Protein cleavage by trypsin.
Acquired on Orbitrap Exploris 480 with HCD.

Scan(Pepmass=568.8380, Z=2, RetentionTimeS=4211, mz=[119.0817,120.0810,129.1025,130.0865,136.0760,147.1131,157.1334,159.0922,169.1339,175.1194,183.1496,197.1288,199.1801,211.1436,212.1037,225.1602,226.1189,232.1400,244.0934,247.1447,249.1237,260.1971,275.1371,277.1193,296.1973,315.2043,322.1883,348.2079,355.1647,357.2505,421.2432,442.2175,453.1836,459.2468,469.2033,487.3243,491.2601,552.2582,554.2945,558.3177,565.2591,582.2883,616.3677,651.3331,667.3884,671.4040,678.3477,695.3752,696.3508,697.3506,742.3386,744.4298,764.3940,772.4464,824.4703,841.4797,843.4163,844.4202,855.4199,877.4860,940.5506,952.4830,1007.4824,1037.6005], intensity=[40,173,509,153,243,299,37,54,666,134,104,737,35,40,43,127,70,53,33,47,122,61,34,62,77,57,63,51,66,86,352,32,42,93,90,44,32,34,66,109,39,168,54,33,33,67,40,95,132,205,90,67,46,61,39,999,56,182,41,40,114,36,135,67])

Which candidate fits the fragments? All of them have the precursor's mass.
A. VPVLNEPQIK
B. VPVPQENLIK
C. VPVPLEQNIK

Best fit: B

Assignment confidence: 0.99
Peaks accounted for: y1 (147.1131) | y2 (260.1971) | y4 (487.3243) | y5 (616.3677) | y6 (744.4298) | y7 (841.4797) | y7^2+ (421.2432) | y8 (940.5506) | y9 (1037.6005) | b2 (197.1288) | b3 (296.1973) | b7 (764.3940) | b8 (877.4860) | y1-H2O (129.1025) | y1-NH3 (130.0865) | a2 (169.1339) | PQ internal (226.1189) | EN internal (244.0934) | PQE internal (355.1647) | PQEN internal (469.2033) | PQENL internal (582.2883) | PQENLI internal (695.3752)